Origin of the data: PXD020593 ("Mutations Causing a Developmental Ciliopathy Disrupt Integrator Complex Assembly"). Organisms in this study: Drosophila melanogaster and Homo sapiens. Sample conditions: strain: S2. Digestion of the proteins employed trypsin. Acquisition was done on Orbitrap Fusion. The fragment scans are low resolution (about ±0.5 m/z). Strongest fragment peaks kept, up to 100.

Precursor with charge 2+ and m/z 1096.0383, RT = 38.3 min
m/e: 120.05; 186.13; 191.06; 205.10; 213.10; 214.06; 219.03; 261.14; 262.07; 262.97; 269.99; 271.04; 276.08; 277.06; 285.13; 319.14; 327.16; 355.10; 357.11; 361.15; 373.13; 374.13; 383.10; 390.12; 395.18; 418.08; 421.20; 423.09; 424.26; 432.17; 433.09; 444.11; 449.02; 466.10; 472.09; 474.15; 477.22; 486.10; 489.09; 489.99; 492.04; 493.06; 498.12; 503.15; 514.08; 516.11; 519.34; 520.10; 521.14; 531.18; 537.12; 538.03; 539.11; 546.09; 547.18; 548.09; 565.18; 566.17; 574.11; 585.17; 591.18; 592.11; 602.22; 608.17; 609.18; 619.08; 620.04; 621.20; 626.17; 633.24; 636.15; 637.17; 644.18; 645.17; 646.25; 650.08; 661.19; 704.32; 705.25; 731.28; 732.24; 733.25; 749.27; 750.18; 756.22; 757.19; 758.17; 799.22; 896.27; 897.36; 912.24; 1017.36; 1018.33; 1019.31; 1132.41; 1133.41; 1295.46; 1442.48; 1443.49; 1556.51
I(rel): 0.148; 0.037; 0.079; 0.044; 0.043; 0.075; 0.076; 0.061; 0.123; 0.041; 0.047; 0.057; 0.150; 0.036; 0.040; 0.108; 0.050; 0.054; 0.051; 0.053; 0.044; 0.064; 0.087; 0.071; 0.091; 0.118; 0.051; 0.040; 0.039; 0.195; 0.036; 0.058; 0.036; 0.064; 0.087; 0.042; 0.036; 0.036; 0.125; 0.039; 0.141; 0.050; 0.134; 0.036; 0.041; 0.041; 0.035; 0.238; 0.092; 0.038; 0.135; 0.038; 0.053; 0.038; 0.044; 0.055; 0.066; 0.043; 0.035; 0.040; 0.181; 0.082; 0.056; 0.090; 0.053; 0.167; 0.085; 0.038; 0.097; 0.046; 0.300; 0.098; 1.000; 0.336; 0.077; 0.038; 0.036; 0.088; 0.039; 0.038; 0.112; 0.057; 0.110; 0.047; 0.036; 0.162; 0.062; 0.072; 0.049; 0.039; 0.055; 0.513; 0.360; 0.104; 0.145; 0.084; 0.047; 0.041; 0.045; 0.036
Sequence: AFGFNVIFYDPYLPDGIDK
Confidence in the match: 99%
Could also be: nothing close
Mods: none
Error: -2.4 ppm
Matched intensity: 60%
Observed mass: 2190.062 Da
What each peak is: 120.05 -> F immonium, 191.06 -> a2, 219.03 -> b2, 262.07 -> y2, 276.08 -> b3, 357.11 -> y3-H2O, 395.18 -> a4, 423.09 -> b4, 432.17 -> y4, 433.09 -> y4 isotope, 520.10 -> b5-NH3, 521.14 -> b5-NH3 isotope, 537.12 -> b5, 538.03 -> b5 isotope, 547.18 -> y5, 608.17 -> a6, 619.08 -> b6-NH3, 620.04 -> b6-NH3 isotope, 626.17 -> y6-H2O, 636.15 -> b6, 637.17 -> b6 isotope, 644.18 -> y6, 645.17 -> y6 isotope, 731.28 -> b7-H2O, 732.24 -> b7-NH3, 733.25 -> b7-NH3 isotope, 749.27 -> b7, 750.18 -> b7 isotope, 757.19 -> y7, 758.17 -> y7 isotope, 896.27 -> b8, 1017.36 -> y9, 1018.33 -> y9 isotope, 1132.41 -> y10, 1133.41 -> y10 isotope, 1295.46 -> y11, 1442.48 -> y12, 1443.49 -> y12 isotope